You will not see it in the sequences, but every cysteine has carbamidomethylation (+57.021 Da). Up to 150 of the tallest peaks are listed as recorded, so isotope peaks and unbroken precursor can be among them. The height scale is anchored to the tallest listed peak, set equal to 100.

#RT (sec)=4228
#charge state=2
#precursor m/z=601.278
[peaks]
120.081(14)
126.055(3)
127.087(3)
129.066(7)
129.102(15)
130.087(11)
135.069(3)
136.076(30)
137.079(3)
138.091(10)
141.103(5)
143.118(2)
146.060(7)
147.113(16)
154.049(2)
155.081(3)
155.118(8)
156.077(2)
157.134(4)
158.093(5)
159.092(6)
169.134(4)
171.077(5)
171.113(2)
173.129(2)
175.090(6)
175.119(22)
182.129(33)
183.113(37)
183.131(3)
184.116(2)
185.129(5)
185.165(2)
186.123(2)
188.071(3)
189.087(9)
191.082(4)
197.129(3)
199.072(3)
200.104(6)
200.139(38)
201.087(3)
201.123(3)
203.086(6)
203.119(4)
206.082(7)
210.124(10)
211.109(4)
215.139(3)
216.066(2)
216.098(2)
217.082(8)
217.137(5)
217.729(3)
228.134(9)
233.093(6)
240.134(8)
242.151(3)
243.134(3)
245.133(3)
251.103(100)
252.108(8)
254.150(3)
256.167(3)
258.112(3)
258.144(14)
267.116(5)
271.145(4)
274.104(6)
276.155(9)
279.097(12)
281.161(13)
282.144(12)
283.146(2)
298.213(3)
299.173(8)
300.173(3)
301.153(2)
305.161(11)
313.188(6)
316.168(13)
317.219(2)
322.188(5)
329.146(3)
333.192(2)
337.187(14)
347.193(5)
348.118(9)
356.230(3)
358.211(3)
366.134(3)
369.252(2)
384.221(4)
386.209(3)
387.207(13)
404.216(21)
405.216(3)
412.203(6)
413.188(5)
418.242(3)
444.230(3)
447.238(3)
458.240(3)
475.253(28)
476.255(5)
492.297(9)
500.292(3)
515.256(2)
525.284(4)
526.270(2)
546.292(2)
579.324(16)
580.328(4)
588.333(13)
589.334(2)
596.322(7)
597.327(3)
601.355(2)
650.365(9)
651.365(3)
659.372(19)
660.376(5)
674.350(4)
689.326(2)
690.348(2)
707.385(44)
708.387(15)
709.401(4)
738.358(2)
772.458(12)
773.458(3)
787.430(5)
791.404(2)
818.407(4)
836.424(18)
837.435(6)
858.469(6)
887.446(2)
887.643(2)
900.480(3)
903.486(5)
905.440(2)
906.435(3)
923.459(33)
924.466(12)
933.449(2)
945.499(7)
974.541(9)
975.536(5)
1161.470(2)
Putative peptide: DYSEGASGLFR
Match probability: 99%
Formula: C52H76N14O19; Monoisotopic mass: 1200.5411 Da; Share of listed intensity explained: 39%; Source protein: Z-ring associated protein G (PMI3667, B4EXL7); Measured neutral mass: 1200.541 Da
Annotated peaks: 175.119 [y1+]; 322.188 [y2+]; 492.297 [y4+]; 579.324 [y5+]; 650.365 [y6+]; 707.385 [y7+]; 836.424 [y8+]; 923.459 [y9+]; 279.097 [b2+]; 366.134 [b3+]; 158.093 [y1-NH3+]; 305.161 [y2-NH3+]; 418.242 [y3-NH3+]; 281.161 [y5-H2O++]; 690.348 [y7-NH3+]; 818.407 [y8-H2O+]; 905.440 [y9-H2O+]; 906.435 [y9-NH3+]; 348.118 [b3-H2O+]; 251.103 [a2+]; 216.098 [internal GAS]; 240.134 [internal SGL-H2O]; 258.144 [internal SGL]; 274.104 [internal SEG]; 405.216 [internal SGLF]; 120.081 [immonium F]; 136.076 [immonium Y]; 137.079 [immonium Y M+1]; 252.108 [a2+ M+1]; 580.328 [y5+ M+1]; 651.365 [y6+ M+1]; 708.387 [y7+ M+1]; 837.435 [y8+ M+1]; 924.466 [y9+ M+1]

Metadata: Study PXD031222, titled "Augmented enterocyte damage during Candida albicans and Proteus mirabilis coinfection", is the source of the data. Species in the dataset: Candida albicans and Proteus mirabilis HI4320. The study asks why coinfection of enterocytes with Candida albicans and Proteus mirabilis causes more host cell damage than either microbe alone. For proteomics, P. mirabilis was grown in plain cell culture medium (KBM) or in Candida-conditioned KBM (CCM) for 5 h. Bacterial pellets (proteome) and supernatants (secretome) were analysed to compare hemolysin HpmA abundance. Enzymatic digestion was performed using trypsin. Instrument for these spectra: Q Exactive HF.